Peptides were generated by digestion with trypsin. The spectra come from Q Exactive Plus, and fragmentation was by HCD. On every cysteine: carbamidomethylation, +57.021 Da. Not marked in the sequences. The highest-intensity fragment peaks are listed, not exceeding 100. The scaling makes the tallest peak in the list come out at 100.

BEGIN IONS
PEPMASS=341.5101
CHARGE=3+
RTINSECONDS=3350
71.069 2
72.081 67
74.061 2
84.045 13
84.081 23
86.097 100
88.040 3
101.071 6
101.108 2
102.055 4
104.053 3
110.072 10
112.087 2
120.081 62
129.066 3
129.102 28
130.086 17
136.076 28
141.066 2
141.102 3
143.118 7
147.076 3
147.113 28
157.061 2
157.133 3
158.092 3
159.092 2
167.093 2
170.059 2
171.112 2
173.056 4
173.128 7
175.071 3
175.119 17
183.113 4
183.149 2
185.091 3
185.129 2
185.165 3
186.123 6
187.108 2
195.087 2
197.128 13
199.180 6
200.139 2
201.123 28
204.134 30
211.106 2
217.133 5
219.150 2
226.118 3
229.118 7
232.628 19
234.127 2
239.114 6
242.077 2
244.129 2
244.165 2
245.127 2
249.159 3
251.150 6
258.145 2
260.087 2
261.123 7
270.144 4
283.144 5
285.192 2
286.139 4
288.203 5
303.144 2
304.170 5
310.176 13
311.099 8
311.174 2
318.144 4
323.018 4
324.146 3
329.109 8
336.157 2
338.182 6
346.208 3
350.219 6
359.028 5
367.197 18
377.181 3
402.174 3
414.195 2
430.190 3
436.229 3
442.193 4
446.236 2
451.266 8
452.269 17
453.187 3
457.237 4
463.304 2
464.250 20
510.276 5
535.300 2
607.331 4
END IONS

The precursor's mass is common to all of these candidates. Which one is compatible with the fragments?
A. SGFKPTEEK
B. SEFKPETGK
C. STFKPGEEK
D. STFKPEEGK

STFKPEEGK, listed as D.

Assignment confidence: 90%
Interpreted peaks: 120.081 -> Imm-F | 204.134 -> y2 | 129.102 -> y1-H2O | 147.113 -> y1 | 84.081 -> Imm-K-NH3 | 464.250 -> b4 | 232.628 -> b4++ | 130.086 -> y1-NH3 | 84.045 -> Imm-E-H2O | 186.123 -> y2-H2O | 102.055 -> Imm-E | 318.144 -> b3-H2O | 336.157 -> b3 | 74.061 -> y1++ | 187.108 -> y2-NH3 | 101.108 -> Imm-K | 446.236 -> b4-H2O | 167.093 -> y3++